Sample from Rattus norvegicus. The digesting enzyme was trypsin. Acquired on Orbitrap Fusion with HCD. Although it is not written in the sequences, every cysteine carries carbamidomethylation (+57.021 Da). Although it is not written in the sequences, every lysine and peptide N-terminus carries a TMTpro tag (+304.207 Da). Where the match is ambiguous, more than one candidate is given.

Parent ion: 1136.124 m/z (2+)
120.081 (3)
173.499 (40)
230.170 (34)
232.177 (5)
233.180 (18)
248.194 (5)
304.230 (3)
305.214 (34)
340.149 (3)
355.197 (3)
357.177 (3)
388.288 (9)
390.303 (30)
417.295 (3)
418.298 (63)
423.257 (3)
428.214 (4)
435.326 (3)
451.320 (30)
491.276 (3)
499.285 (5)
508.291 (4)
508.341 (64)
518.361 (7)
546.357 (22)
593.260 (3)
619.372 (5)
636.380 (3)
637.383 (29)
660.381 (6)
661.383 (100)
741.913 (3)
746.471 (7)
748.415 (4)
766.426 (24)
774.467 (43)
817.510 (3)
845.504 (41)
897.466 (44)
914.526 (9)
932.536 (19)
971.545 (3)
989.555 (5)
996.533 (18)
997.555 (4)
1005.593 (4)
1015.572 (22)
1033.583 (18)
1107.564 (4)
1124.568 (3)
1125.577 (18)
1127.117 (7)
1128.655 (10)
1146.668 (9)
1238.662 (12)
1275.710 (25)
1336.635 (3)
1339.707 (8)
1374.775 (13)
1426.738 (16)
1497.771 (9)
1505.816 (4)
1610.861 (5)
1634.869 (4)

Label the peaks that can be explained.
{"451.32": "y1", "508.34": "y2", "637.38": "y3", "766.43": "y4", "897.47": "y5", "996.53": "y6", "1125.58": "y7", "1238.66": "y8", "1339.71": "y9", "1426.74": "y10", "1497.77": "y11", "1610.86": "y12", "418.30": "b1", "546.36": "b2", "661.38": "b3", "774.47": "b4", "845.50": "b5", "932.54": "b6", "1033.58": "b7", "1146.67": "b8", "1275.71": "b9", "1374.78": "b10", "1505.82": "b11", "1634.87": "b12", "619.37": "y3-H2O", "748.42": "y4-H2O", "1107.56": "y7-H2O", "914.53": "b6-H2O", "1015.57": "b7-H2O", "1128.66": "b8-H2O", "390.30": "a1", "518.36": "a2", "746.47": "a4", "817.51": "a5", "1005.59": "a7", "1127.12": "parent-H2O²⁺", "357.18": "int. QDL", "428.21": "int. QDLA", "305.21": "intact tag"}

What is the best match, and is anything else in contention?
LQDLASTIEVMEEGK (near certain)

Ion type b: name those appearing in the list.
b1, b2, b3, b4, b5, b6, b7, b8, b9, b10, b11 and b12.

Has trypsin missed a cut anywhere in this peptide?
There are none.